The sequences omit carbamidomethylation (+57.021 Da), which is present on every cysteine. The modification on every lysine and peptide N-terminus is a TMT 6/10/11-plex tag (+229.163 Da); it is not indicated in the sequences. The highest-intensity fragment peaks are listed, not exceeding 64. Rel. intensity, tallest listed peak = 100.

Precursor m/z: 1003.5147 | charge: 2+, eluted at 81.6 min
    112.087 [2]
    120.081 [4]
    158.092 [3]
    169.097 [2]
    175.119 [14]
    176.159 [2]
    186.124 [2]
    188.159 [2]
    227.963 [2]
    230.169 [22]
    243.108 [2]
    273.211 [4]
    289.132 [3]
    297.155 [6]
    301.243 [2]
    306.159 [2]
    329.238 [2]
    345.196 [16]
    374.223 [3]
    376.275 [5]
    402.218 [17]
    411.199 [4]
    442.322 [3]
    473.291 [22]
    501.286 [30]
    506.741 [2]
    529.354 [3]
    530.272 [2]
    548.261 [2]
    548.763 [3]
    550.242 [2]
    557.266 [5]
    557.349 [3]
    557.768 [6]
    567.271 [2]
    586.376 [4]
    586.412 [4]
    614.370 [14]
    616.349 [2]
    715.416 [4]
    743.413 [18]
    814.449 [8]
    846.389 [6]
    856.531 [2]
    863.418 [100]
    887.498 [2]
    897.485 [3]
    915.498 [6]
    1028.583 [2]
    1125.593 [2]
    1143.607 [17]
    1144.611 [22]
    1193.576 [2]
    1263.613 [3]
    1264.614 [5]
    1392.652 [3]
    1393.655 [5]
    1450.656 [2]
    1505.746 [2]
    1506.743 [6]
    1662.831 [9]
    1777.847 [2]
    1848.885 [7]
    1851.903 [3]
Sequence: DGVIEATLDPAQNFMR
Confidence: 99%
Modifications: only the fixed ones
Formula: C84[13C]4H141N22[15N]O28S
Calculated monoisotopic mass: 2005.0142 Da
Bonds covered: 12 of 15
Protein match: Probable 26S proteasome non-ATPase regulatory subunit 3 (Rpn3, P25161)
Precursor neutral mass: 2005.015 Da
Order taken from the database: P10-Q12, N13-F14
Assigned peaks:
m/z 175.119: y1
m/z 306.159: y2
m/z 567.271: y4
m/z 863.418: y7
m/z 1263.613: y11
m/z 1392.652: y12
m/z 1505.746: y13
m/z 345.196: b1
m/z 402.218: b2
m/z 501.286: b3
m/z 614.370: b4
m/z 743.413: b5
m/z 814.449: b6
m/z 915.498: b7
m/z 1028.583: b8
m/z 1143.607: b9
m/z 158.092: y1-NH3
m/z 289.132: y2-NH3
m/z 550.242: y4-NH3
m/z 846.389: y7-NH3
m/z 897.485: b7-H2O
m/z 1125.593: b9-H2O
m/z 374.223: a2
m/z 473.291: a3
m/z 586.376: a4
m/z 715.416: a5
m/z 887.498: a7
m/z 169.097: internal-PA
m/z 243.108: internal-QN
m/z 297.155: internal-PAQ
m/z 411.199: internal-PAQN
m/z 112.087: Imm-R-NH3
m/z 120.081: Imm-F
m/z 230.169: intact tag
m/z 1144.611: b9 iso1

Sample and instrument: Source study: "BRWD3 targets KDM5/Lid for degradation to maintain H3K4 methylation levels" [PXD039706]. In terms of species, the sample is from Drosophila melanogaster. Sample details: material: embryos; time: 18-24 h after egg laying; extract: anti-HA immunoprecipitation; mixed conditions: BRWD3-HA IP and Oregon-R control IP, 3 replicates each. Peptides were produced with trypsin as the protease. Spectra from Orbitrap Fusion, fragmentation method HCD.